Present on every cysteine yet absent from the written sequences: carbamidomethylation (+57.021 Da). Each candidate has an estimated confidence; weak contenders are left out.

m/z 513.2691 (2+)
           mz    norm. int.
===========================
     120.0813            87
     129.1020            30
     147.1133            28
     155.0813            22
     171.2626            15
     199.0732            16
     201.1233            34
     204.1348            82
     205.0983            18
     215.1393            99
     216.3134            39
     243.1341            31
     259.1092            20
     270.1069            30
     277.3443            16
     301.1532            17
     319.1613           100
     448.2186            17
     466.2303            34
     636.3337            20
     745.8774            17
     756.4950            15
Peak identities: {"y(1) +K": 147.1133, "y(2) +G": 204.1348, "y(3) +N(deam)": 319.1613, "y(4) +F": 466.2303, "y(6) +GL": 636.3337, "b(2) +LE": 243.1341, "y(1)-H2O": 129.1020, "y(3)-H2O": 301.1532, "y(8)-NH3++": 448.2186, "a(2)": 215.1393, "internal FG": 205.0983, "imm F": 120.0813}
Putative peptide: LEFGLFN(deam)GK, near certain
Molecular formula: C49H72N10O14 | Precursor mass error: +0.7 ppm | Matched intensity: 72% | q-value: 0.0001 | Protein: Phosphoribosylaminoimidazole-succinocarboxamide synthase (purC, B4EY76) | Species: Proteus mirabilis | Neutral mass: 1024.524 Da | Residues the ladder does not order: L1-E2, G4-L5

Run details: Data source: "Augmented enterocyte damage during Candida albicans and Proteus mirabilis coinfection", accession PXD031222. The study covers Candida albicans and Proteus mirabilis HI4320. Sample details: strain: HI4320; medium: KBM cell culture medium; treatment: none (unconditioned medium); time: 5 h. Peptides were generated by digestion with trypsin. The experiment used Q Exactive HF as its mass spectrometer.